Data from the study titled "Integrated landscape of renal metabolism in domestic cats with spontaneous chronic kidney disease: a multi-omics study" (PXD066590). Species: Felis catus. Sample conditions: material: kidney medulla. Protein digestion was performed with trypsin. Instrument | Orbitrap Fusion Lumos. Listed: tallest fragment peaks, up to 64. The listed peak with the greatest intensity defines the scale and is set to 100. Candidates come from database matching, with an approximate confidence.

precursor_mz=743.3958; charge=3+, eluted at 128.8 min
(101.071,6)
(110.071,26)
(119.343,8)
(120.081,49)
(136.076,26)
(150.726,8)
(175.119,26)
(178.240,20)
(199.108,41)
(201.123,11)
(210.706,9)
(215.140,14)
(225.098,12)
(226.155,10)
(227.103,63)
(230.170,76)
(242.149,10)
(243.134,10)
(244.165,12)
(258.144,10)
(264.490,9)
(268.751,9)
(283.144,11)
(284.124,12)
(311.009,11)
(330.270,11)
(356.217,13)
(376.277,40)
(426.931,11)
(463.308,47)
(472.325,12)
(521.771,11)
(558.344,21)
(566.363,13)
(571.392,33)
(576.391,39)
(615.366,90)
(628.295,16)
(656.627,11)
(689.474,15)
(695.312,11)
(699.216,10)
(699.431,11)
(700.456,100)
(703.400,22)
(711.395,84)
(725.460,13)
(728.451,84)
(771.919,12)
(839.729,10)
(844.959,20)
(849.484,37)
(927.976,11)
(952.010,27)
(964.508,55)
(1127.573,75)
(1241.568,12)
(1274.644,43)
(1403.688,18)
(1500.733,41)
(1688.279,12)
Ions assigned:
175.119	y1
472.325	y4
571.392	y5
849.484	y7
964.508	y8
1127.573	y9
1274.644	y10
1403.688	y11
1500.733	y12
558.344	b3
615.366	b4
728.451	b5
356.217	b5-NH3²⁺
330.270	a1
700.456	a5
120.081	F immonium
136.076	Y immonium
230.170	tag ion
Match: K[+229.1629]AEGIPEFYDYDVALIR [75%] / [+229.1629]-KAEGIPEFYDYDVALIR [25%]
Too few site-determining ions to place the modification firmly.
Source protein: Complement factor B (CFB, A0ABI7YSR0)
Observed mass: 2227.166 Da